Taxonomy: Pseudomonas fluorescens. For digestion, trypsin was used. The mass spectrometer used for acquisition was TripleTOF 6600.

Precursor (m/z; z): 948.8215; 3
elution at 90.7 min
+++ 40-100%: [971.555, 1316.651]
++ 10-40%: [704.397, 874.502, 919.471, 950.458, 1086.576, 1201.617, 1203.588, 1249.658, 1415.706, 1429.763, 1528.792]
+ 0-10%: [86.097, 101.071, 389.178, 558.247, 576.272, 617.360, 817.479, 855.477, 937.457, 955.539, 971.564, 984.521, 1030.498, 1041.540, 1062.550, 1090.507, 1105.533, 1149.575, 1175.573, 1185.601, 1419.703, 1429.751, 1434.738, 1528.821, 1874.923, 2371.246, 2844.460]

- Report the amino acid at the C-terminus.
  Arginine [R].

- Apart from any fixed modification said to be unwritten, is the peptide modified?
  No, there is none to report.

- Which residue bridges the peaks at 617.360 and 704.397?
  For a gap of 87.037, the match is serine (S), with residue mass 87.032.

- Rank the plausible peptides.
  - SSTAQTAEGEKILIVDDDPGLSSLLER (99%)

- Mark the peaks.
  86.097 immonium L/I | 101.071 immonium Q | 558.247 b6-H2O | 576.272 b6 | 617.360 y5 | 704.397 y6 | 817.479 y7 | 874.502 y8 | 937.457 b18²⁺ | 971.555 y9 | 1086.576 y10 | 1090.507 b11 | 1105.533 b22-H2O²⁺ | 1201.617 y11 | 1203.588 b12 | 1249.658 y23²⁺ | 1415.706 y13 | 1429.751 b14 | 1528.792 y14 | 1528.821 b15 | 2844.460 precursor

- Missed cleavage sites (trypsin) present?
  Total missed: 1 (after K11).

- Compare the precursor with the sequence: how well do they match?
  A theoretical m/z of 948.8206 puts the error at +0.9 ppm.

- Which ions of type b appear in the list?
  b6, b11, b12, b14, b15 and b18.